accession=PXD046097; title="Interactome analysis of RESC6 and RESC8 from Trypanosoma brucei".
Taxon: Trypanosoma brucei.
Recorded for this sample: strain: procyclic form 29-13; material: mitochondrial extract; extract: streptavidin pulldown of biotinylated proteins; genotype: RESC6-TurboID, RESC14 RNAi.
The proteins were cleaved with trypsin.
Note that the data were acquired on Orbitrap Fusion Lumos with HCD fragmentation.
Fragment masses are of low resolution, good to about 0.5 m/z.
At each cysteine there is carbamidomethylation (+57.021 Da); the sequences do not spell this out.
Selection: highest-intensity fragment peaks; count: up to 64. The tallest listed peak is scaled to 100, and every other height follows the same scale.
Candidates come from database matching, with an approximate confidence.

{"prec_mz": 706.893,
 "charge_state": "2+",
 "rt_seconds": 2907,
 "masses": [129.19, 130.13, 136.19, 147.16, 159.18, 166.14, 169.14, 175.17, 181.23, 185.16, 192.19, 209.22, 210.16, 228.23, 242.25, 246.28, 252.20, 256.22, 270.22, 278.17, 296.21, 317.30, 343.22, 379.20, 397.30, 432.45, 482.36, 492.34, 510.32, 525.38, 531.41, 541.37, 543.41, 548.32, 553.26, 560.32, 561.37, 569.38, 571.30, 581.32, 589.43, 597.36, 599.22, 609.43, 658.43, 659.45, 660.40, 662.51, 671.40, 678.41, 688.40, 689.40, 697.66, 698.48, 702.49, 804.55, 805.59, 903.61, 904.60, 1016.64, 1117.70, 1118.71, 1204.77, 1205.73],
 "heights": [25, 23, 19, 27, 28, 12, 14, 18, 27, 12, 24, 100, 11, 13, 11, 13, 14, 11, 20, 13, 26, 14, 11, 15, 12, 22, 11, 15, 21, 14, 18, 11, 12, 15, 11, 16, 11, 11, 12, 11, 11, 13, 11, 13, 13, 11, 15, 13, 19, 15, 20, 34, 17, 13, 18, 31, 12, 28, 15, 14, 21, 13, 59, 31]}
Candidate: AHSTLVSSVVDAVK, 99%
PTMs: none | Backbone bonds with an ion: 10 of 13 | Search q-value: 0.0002 | From protein: DUF2779 domain-containing protein (Tb11.02.4660, Q384Y7) | Residues: 6-19 | Neutral mass: 1411.771 Da
Identified fragments:
mz,ion
209.22,b2
1204.77,y12
804.55,y8
1205.73,y12 iso1
903.61,y9
181.23,a2
147.16,y1
296.21,b3
129.19,y1-H2O
432.45,y4
510.32,b5
1117.70,y11
531.41,y5
379.20,b4-H2O
678.41,b7-H2O
492.34,b5-H2O
904.60,y9 iso1
1016.64,y10
317.30,y3
278.17,b3-H2O
609.43,b6
1118.71,y11 iso1
228.23,y2-H2O
246.28,y2
805.59,y8 iso1
397.30,b4
482.36,a5